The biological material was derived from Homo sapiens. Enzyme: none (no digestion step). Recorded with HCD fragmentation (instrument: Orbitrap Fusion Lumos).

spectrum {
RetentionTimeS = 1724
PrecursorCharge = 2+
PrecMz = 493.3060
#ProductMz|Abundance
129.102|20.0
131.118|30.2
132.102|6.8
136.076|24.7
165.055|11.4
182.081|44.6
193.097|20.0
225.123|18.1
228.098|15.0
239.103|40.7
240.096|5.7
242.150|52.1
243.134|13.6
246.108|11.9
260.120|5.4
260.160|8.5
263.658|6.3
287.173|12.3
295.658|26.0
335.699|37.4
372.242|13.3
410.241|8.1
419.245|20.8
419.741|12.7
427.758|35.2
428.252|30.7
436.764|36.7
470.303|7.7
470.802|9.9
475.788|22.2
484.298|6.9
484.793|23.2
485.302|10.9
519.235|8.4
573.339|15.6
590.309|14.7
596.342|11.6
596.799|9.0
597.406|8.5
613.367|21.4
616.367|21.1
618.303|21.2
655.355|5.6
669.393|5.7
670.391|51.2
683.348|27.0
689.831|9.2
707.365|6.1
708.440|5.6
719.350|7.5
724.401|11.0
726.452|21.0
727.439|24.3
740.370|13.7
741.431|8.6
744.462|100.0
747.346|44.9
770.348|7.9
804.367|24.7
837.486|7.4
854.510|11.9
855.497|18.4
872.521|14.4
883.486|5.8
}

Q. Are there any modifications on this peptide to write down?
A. Modifications to report: none.

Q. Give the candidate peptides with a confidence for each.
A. LQKKVEQL [confident, 99%]

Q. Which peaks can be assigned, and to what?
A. [(132.102, "y1"), (260.160, "y2"), (616.367, "y5"), (744.462, "y6"), (872.521, "y7"), (436.764, "y7^2"), (242.150, "b2"), (597.406, "b5"), (726.452, "b6"), (854.510, "b7"), (427.758, "b7^2"), (243.134, "y2-NH3"), (727.439, "y6-NH3"), (855.497, "y7-NH3"), (428.252, "y7-NH3^2"), (225.123, "b2-NH3"), (708.440, "b6-H2O"), (837.486, "b7-NH3"), (419.245, "b7-NH3^2"), (484.298, "p-H2O^2"), (484.793, "p-NH3^2")]
Another precursor seems to contribute: SQRM[+15.9949]VEGY (2+, m/z 493.22): y1 182.081, y2 239.103, b4 519.235, b5 618.303, b6 747.346, y6 770.348, b7 804.367